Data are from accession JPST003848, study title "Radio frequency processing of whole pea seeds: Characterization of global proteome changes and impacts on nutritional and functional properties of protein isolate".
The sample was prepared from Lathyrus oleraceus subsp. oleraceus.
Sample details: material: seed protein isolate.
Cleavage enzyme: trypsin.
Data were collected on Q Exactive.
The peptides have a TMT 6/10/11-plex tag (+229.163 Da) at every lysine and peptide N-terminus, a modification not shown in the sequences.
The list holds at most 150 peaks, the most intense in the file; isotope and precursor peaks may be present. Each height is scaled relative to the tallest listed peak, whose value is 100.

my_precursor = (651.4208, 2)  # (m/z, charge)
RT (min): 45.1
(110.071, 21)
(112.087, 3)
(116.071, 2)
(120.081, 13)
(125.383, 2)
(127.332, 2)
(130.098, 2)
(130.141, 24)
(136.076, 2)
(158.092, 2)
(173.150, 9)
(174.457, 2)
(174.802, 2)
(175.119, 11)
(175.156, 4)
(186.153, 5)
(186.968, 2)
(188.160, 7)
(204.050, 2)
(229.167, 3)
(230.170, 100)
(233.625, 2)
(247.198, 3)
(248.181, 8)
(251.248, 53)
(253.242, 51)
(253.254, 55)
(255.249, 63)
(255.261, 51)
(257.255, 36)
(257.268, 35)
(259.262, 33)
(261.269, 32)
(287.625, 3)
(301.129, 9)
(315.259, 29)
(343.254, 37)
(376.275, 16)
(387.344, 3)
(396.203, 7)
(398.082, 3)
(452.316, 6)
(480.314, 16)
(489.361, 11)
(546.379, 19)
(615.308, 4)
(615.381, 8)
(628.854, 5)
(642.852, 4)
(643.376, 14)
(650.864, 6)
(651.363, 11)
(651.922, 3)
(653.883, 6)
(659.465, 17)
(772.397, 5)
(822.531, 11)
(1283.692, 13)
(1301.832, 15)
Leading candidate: IHYIGLK
Conf.: 90%
Lower-ranked matches: none found
Formula: C57[13C]8H106N12[15N]2O13; Monoisotopic mass: 1300.8273 Da; Intensity explained: 38%; Backbone bonds with an ion: 6 of 6; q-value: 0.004
What each peak is: y1 +K 376.28, y2 +L 489.36, y3 +G 546.38, y4 +I 659.47, y5 +Y 822.53, b1 +I 343.25, b2 +H 480.31, b3 +Y 643.38, a1 315.26, a2 452.32, a3 615.38, p 1301.83, immonium H 110.07, immonium Y 136.08, intact tag 230.17, reporter ion 130.14